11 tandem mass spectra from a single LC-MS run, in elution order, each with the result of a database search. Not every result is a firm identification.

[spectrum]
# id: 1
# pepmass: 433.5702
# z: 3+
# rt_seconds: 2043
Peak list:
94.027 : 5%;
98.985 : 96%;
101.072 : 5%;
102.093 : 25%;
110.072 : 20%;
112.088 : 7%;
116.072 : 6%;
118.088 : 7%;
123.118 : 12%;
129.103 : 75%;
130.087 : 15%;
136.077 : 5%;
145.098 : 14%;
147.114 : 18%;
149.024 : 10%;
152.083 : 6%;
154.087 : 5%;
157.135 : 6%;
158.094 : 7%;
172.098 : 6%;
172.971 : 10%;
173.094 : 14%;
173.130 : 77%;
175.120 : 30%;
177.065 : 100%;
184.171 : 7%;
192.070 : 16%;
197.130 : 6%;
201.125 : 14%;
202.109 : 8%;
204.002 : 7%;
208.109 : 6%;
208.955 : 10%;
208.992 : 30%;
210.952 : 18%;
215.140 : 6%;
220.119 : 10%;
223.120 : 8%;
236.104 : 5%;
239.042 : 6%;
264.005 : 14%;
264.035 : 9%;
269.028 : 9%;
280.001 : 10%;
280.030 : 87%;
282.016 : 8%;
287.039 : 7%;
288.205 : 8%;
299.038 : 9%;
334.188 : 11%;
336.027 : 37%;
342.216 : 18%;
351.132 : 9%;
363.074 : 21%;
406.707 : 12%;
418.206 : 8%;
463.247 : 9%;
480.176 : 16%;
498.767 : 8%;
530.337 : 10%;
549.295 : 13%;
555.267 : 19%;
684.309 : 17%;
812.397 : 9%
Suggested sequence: SLTALKEHQDR with an M+1 precursor
Estimated probability: 0.99
Peak annotations:
173.130: a(2)
175.120: y(1)
110.072: immonium H
555.267: y(4)
684.309: y(5)
201.125: b(2)
549.295: y(9)^2
406.707: y(6)^2
812.397: y(6)
463.247: y(7)^2
418.206: y(3)
498.767: y(8)^2
112.088: immonium R-NH3
158.094: y(1)-NH3
101.072: immonium Q

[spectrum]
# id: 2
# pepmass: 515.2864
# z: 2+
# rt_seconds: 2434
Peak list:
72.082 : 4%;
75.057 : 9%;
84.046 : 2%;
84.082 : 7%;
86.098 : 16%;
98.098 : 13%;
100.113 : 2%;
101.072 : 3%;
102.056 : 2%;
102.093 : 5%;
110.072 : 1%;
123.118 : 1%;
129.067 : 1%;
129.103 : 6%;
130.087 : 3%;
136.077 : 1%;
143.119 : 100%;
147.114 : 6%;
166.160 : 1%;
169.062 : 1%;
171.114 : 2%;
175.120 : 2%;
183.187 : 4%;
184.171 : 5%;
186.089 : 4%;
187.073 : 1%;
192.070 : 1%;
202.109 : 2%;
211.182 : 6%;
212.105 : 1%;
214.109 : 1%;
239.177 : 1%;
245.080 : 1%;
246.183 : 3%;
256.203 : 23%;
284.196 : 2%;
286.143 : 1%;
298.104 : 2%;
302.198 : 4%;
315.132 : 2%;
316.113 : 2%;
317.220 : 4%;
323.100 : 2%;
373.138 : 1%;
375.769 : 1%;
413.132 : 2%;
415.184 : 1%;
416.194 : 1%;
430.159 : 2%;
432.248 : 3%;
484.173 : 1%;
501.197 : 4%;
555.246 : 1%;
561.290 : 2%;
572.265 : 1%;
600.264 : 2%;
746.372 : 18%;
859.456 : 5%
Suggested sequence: (cam)-IIGQEDAVK
Estimated probability: 0.90
Peak annotations:
143.119: a(1)
256.203: a(2)
746.372: y(7)
86.098: immonium L/I
84.082: immonium K-NH3
147.114: y(1)
129.103: y(1)-H2O
859.456: y(8)
186.089: GQ internal
72.082: immonium V
317.220: y(3)
130.087: y(1)-NH3
101.072: immonium Q
246.183: y(2)
432.248: y(4)
84.046: immonium E-H2O
298.104: EDA-H2O internal
316.113: EDA internal
171.114: b(1)
430.159: GQED internal
315.132: GQE internal
102.056: immonium E
561.290: y(5)
284.196: b(2)
245.080: ED internal
373.138: QED internal
187.073: DA internal
415.184: EDAV internal
286.143: DAV internal

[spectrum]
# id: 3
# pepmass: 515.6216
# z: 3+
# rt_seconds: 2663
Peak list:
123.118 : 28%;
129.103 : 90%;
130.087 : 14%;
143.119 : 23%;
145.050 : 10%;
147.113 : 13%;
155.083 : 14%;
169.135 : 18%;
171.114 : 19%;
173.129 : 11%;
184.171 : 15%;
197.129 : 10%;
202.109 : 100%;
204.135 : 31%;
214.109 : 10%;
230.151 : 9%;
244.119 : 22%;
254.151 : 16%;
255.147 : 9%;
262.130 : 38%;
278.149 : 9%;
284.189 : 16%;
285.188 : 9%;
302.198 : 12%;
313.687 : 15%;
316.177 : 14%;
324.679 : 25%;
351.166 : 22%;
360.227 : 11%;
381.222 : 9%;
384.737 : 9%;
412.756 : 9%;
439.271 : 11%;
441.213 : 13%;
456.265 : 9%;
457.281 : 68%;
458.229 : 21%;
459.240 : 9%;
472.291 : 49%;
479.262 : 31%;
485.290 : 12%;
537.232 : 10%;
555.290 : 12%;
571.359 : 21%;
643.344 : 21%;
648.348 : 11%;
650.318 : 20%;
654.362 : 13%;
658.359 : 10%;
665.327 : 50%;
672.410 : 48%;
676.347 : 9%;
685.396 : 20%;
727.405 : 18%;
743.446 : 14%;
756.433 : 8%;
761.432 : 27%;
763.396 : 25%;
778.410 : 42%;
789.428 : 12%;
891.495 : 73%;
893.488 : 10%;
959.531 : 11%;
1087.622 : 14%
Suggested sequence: not identified

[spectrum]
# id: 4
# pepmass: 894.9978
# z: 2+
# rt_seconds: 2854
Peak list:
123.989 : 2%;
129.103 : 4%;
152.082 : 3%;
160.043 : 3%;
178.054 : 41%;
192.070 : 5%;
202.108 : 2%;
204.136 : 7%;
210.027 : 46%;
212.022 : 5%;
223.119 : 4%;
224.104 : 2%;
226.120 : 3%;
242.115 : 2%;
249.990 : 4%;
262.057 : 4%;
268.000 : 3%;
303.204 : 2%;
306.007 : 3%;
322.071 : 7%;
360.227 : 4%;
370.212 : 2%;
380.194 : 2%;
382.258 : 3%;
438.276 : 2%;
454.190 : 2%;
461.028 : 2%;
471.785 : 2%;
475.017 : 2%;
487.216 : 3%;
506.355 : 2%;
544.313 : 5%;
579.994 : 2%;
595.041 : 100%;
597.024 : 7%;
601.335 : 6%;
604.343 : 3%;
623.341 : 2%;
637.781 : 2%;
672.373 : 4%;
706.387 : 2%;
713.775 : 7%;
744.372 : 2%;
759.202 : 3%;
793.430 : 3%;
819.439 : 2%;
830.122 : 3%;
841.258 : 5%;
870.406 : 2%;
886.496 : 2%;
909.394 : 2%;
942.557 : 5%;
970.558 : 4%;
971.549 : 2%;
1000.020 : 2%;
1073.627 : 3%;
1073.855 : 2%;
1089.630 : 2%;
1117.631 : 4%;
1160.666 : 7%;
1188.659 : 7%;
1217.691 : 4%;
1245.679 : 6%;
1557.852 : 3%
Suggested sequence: PKRPSGSFIFAGPSGVGK
Estimated probability: 0.90
Peak annotations:
204.136: y(2)
1160.666: a(11)
1188.659: b(11)
601.335: y(7)
1245.679: b(12)
942.557: a(9)
544.313: y(6)
970.558: b(9)
672.373: y(8)
129.103: y(1)-H2O
1217.691: a(12)
360.227: y(4)
1117.631: b(10)
793.430: b(16)^2
382.258: b(3)
819.439: y(9)
623.341: b(12)^2
303.204: y(3)
1089.630: a(10)
706.387: b(14)-H2O^2

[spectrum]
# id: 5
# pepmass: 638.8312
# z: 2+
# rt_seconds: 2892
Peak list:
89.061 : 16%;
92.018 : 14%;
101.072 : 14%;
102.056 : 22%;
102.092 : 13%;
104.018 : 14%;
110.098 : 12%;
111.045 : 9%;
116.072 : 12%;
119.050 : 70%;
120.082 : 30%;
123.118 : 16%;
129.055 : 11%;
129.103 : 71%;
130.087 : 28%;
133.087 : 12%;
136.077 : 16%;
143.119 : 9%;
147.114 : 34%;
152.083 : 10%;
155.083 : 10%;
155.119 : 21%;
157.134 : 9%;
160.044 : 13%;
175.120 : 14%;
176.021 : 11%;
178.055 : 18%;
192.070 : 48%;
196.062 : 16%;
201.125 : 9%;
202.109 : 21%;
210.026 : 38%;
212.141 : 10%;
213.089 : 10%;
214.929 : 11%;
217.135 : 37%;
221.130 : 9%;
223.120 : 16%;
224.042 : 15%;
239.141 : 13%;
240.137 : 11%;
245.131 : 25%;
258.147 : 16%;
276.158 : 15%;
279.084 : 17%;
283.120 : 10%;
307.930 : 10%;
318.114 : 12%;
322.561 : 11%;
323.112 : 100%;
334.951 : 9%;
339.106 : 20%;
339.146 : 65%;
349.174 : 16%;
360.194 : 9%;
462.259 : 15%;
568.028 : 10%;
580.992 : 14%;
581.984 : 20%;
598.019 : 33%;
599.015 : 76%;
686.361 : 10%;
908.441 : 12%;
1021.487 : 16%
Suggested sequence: (+26)-TKDMALELSDK
Estimated probability: 0.30
Peak annotations:
129.103: y(1)-H2O
147.114: y(1)
130.087: y(1)-NH3
102.056: immonium E
349.174: y(3)
1021.487: y(9)
462.259: y(4)
239.141: b(2)-NH3
686.361: b(6)

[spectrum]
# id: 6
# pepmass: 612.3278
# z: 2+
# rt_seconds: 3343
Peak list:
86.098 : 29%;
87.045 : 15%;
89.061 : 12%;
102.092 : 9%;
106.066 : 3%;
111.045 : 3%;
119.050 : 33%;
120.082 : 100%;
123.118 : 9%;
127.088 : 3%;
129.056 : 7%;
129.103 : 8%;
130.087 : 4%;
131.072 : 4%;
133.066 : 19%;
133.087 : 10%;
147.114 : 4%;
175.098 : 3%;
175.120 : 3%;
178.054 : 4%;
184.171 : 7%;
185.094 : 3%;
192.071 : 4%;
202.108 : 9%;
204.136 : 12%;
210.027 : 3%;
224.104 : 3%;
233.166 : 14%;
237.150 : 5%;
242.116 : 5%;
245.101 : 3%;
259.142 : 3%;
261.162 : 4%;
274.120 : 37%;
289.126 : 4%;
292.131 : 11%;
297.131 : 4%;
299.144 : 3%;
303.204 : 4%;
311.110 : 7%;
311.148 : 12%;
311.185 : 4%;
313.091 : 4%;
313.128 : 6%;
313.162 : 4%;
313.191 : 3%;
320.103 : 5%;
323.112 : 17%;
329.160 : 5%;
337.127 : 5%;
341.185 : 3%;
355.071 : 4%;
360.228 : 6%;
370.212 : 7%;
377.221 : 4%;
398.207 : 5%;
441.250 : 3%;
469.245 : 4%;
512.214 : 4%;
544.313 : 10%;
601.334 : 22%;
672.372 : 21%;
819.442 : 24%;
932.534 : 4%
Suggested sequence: GSFIFAGPSGVGK
Estimated probability: 0.99
Peak annotations:
120.082: immonium F
274.120: b(3)-H2O
86.098: immonium L/I
819.442: y(9)
601.334: y(7)
672.372: y(8)
233.166: FI-CO internal
204.136: y(2)
292.131: b(3)
544.313: y(6)
129.103: y(1)-H2O
360.228: y(4)
398.207: PSGVG internal
242.116: GPS internal
261.162: FI internal
147.114: y(1)
303.204: y(3)
932.534: y(10)
130.087: y(1)-NH3
185.094: PS internal
224.104: GPS-H2O internal
341.185: PSGV internal

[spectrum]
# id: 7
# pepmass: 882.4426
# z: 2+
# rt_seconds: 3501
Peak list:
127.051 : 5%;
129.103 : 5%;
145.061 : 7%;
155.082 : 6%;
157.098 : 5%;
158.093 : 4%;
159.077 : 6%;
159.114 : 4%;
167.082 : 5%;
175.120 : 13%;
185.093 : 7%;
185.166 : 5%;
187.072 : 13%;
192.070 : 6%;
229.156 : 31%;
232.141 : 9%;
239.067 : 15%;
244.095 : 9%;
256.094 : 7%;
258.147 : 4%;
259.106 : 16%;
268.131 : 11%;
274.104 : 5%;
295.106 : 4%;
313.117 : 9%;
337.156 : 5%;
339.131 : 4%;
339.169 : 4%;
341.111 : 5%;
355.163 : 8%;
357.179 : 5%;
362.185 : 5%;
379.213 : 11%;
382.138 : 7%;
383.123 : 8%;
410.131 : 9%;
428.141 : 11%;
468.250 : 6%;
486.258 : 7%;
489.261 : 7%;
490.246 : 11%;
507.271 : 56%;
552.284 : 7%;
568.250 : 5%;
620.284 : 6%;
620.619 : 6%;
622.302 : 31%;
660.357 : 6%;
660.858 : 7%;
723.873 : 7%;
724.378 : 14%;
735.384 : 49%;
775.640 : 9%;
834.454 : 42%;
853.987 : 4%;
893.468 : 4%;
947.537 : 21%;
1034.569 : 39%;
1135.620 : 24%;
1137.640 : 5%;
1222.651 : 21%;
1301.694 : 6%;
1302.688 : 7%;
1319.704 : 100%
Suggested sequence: GESGNPSTSLVLDQFGR
Estimated probability: 0.99
Peak annotations:
1319.704: y(12)
507.271: y(4)
735.384: y(6)
834.454: y(7)
1034.569: y(9)
622.302: y(5)
1135.620: y(10)
947.537: y(8)
1222.651: y(11)
259.106: SGN internal
175.120: y(1)
187.072: b(2)
379.213: y(3)
490.246: y(4)-NH3
428.141: b(5)-NH3
244.095: DQ internal
232.141: y(2)
313.117: b(4)-H2O
145.061: SG internal
489.261: y(4)-H2O
256.094: b(3)-H2O
1302.688: y(12)-NH3
486.258: PSTSL internal
185.093: PS internal
660.858: y(12)^2 M+1
660.357: y(12)^2
1301.694: y(12)-H2O
159.077: a(2)
127.051: SG-H2O internal
274.104: b(3)
362.185: y(3)-NH3
157.098: PS-CO internal
167.082: PS-H2O internal
357.179: LDQ internal
158.093: y(1)-NH3

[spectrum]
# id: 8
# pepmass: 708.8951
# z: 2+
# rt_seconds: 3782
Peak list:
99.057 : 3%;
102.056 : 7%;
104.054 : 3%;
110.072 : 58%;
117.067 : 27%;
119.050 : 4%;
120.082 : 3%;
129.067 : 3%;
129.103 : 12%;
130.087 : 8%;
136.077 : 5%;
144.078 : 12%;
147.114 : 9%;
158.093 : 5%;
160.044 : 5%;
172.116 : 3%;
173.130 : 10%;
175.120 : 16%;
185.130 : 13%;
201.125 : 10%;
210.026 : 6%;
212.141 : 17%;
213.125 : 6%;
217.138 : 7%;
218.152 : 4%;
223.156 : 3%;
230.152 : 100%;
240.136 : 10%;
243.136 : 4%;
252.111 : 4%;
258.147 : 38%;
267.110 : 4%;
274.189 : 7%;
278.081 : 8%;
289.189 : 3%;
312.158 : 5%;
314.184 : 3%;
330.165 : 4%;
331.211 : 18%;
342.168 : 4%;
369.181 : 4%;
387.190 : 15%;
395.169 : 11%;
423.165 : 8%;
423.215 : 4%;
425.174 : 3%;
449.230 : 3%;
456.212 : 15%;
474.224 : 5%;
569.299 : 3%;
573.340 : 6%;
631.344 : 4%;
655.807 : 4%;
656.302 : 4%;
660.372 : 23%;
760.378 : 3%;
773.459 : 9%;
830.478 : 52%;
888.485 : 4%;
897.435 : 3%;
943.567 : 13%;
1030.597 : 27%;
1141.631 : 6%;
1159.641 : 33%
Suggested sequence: (cam)-SLESLGISLEGVR
Estimated probability: 0.55
Peak annotations:
230.152: a(2)
830.478: y(8)
258.147: b(2)
1159.641: y(11)
117.067: a(1)
1030.597: y(10)
660.372: y(6)
331.211: y(3)
175.120: y(1)
387.190: b(3)
456.212: b(4)-H2O
943.567: y(9)
201.125: SL internal
173.130: SL-CO internal
240.136: b(2)-H2O
773.459: y(7)
102.056: immonium E
274.189: y(2)
1141.631: y(11)-H2O
573.340: y(5)
474.224: b(4)
158.093: y(1)-NH3
369.181: b(3)-H2O
243.136: LE internal
569.299: b(5)-H2O
314.184: y(3)-NH3

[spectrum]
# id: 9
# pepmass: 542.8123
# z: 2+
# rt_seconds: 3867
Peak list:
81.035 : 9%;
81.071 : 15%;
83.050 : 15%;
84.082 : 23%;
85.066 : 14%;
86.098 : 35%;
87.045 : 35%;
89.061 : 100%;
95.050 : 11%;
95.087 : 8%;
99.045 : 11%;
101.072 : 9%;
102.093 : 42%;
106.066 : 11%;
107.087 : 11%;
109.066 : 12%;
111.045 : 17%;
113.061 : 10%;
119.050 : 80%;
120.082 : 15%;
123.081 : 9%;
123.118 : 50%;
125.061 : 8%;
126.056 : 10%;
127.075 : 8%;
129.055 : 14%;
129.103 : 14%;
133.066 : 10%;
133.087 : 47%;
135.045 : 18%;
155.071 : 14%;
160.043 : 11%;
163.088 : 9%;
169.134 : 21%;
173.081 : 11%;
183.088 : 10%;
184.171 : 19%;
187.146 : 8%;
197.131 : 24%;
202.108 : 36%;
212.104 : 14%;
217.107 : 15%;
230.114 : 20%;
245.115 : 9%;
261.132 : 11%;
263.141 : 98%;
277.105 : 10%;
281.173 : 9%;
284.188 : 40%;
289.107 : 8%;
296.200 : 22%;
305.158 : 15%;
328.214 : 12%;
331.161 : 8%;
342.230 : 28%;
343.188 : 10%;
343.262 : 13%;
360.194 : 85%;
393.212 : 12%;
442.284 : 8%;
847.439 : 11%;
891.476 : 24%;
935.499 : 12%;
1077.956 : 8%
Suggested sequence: unknown

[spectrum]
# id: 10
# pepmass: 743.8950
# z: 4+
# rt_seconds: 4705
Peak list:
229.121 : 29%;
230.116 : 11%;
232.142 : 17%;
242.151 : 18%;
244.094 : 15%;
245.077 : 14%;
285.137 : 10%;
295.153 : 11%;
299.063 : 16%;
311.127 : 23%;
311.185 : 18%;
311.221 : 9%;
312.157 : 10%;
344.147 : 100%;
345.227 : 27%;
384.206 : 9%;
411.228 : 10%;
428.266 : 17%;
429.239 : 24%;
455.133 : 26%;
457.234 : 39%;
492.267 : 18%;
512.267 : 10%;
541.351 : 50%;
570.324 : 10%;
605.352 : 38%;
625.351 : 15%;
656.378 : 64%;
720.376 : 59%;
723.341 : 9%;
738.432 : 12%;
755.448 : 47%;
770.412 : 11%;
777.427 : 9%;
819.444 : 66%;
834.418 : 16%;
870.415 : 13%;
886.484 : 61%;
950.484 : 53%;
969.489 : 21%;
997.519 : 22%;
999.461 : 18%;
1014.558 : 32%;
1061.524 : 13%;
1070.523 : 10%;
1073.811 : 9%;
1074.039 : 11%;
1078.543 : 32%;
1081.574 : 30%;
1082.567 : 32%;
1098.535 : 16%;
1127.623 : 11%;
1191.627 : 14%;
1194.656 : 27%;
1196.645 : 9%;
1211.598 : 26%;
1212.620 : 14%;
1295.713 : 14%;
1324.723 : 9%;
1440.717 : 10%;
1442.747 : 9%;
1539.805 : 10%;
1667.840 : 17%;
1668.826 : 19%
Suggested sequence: IDDIIVFHQLTQDEIIQMVDLM(ox)IGR with an M+1 precursor
Estimated probability: 0.99
Peak annotations:
344.147: b(3)
819.444: y(7)
656.378: y(6)-CH4SO
886.484: y(8)-CH4SO
720.376: y(6)
950.484: y(8)
541.351: y(5)-CH4SO
755.448: y(7)-CH4SO
457.234: b(4)
605.352: y(5)
1078.543: y(9)
1081.574: b(9)
229.121: b(2)
1194.656: b(10)
345.227: y(3)
429.239: a(4)
492.267: y(4)
242.151: QL internal
232.142: y(2)
428.266: y(4)-CH4SO
1667.840: b(14)
834.418: b(14)^2
244.094: QD internal
245.077: DE internal
1295.713: b(11)
1191.627: y(10)
1061.524: y(9)-NH3
230.116: TQ internal
285.137: FH internal
512.267: VFHQ internal
570.324: b(5)
384.206: VFH internal

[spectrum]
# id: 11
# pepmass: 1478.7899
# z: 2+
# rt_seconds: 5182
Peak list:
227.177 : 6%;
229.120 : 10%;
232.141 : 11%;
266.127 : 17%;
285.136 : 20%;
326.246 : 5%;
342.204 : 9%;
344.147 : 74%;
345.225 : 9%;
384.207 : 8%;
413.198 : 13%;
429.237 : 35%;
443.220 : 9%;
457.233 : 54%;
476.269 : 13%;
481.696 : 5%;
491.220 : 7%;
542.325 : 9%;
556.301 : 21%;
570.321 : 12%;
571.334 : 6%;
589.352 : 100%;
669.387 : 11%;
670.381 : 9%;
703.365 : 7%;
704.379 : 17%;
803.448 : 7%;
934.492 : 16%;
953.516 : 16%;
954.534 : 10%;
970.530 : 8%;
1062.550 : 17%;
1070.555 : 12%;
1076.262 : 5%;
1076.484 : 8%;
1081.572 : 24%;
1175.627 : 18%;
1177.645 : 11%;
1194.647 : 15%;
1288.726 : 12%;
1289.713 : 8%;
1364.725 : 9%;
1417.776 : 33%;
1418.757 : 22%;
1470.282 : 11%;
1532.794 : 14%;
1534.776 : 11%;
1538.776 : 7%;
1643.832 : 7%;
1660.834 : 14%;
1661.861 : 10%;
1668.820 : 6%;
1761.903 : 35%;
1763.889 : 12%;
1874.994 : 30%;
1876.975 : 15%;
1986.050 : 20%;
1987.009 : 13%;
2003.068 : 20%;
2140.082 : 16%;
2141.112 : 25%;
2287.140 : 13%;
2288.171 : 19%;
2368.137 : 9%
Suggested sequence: IDDIIVFHQLTQDEIIQMVDLMIGR with an M+1 precursor
Estimated probability: 0.99
Peak annotations:
589.352: y(5)
344.147: b(3)
457.233: b(4)
429.237: a(4)
1761.903: y(15)
1417.776: y(12)
1874.994: y(16)
1081.572: b(9)
285.136: FH internal
2003.068: y(17)
1175.627: y(10)
1062.550: y(9)
704.379: y(6)
266.127: HQ internal
934.492: y(8)
953.516: b(8)
2140.082: y(18)
1194.647: b(10)
1876.975: b(16)-NH3
1660.834: y(14)
1532.794: y(13)
413.198: FHQ internal
476.269: y(4)
2287.140: y(19)
570.321: b(5)
1763.889: b(15)-NH3
1070.555: y(18)^2
1288.726: y(11)
1177.645: b(10)-NH3
669.387: b(6)
232.141: y(2)
229.120: b(2)
342.204: DII internal
542.325: a(5)
345.225: y(3)
384.207: VFH internal
803.448: y(7)
1643.832: y(14)-NH3
1538.776: b(13)
227.177: II internal
326.246: IIV internal

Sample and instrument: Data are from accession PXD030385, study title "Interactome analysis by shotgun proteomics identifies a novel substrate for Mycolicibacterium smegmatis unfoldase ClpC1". The sample under study is from Mycolicibacterium smegmatis MC2 155. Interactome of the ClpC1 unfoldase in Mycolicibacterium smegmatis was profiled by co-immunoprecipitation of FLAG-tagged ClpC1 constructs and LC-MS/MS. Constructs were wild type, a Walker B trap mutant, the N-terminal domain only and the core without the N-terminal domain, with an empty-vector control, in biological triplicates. Proteins were proteolysed with trypsin. The peptides were measured on Q Exactive.